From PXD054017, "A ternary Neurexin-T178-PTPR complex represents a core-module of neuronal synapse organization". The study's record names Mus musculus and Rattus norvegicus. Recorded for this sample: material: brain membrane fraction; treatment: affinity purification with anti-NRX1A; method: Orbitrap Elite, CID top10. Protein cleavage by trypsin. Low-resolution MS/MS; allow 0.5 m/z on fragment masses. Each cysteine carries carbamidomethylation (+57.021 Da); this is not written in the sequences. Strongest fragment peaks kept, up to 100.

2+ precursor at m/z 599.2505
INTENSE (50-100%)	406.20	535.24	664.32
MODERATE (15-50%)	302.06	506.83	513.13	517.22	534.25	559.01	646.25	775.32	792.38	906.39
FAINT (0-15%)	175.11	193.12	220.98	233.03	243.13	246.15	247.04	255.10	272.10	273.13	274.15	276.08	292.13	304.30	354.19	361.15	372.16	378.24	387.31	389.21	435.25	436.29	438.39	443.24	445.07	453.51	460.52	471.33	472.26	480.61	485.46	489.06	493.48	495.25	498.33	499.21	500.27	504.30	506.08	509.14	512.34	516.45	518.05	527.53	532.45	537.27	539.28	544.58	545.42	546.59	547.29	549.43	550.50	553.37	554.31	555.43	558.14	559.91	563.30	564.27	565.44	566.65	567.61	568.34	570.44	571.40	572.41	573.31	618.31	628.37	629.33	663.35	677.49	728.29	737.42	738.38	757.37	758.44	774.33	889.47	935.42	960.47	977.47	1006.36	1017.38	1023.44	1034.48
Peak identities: 175.11 [y1], 246.15 [y2], 535.24 [y4], 664.32 [y5], 792.38 [y6], 906.39 [y7], 977.47 [y8], 1034.48 [y9], 220.98 [b2], 292.13 [b3], 534.25 [b5], 663.35 [b6], 1023.44 [b9], 1017.38 [y9-NH3], 274.15 [b3-H2O], 935.42 [b8-NH3], 1006.36 [b9-NH3], 193.12 [a2], 378.24 [a4], 406.20 [y3 or b4], 517.22 [b5-NH3 or y4-H2O], 646.25 [b6-NH3 or y5-H2O], 774.33 [b7-H2O or y6-H2O], 775.32 [b7-NH3 or y6-NH3]
Best hit: YGANQEECAR, secure
Formula: C47H72N16O19S
Precursor mass error: -1.3 ppm
Cleavages seen: 8 of 9
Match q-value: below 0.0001
Protein: Kinase suppressor of Ras 2 (Ksr2, Q3UVC0)
Location: 134-143
Observed mass: 1196.486 Da
Residues the ladder does not order: E7-C8